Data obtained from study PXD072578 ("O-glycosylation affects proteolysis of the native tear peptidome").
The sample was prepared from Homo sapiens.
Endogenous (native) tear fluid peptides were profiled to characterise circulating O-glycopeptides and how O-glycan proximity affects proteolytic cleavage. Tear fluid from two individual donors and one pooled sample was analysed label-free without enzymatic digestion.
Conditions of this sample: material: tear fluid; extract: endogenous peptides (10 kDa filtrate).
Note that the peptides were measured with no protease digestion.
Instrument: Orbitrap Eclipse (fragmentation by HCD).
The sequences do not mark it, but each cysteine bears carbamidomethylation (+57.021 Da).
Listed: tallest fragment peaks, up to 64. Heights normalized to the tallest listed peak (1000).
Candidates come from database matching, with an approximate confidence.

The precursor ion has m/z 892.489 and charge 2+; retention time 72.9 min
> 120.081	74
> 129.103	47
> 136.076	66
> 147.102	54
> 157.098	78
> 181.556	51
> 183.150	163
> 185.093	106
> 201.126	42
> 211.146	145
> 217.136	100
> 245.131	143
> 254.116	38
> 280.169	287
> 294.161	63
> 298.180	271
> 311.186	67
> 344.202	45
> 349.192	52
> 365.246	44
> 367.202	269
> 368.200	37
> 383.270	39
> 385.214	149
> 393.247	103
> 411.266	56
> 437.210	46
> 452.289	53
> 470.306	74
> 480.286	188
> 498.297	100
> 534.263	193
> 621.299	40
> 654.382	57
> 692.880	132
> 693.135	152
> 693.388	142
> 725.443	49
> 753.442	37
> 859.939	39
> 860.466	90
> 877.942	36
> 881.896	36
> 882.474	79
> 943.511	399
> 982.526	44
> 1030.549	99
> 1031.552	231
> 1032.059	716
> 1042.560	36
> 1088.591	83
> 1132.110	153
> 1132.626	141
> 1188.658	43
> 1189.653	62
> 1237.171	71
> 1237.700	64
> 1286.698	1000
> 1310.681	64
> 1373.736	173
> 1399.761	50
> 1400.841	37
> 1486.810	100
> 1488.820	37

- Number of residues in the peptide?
  Peptide length = 17 residues.

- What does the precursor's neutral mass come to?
  1782.963 Da, the result of (m/z minus 1.00728) times 2.

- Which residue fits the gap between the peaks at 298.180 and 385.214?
  A residue mass of 87.032, that of serine (S), matches the observed gap of 87.034.

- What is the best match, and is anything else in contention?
  1. SPLSLPFVPGRVPPSSF [99%]

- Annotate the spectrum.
  1286.698 y(12), 943.511 y(9), 280.169 b(3)-18, 298.180 b(3), 367.202 b(4)-18, 534.263 y(5), 480.286 b(5)-18, 183.150 int. PL-28, 385.214 b(4), 211.146 int. PL, 245.131 int. PF, 185.093 b(2), 217.136 int. PF-28, 498.297 b(5), 1486.810 y(14), 157.098 a(2), 470.306 a(5), 120.081 immonium F, 311.186 int. PGR, 1189.653 y(11), 654.382 int. PFVPGR, 411.266 int. PLSL, 1399.761 y(13), 437.210 y(4), 344.202 int. PFV, 201.126 int. LS, 1042.560 y(10)

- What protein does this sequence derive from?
  Opiorphin prepropeptide (OPRPN, Q99935), residues 59 to 75.

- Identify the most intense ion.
  m/z 1286.698 represents y(12), namely the last 12 residues (PFVPGRVPPSSF), charge 1+.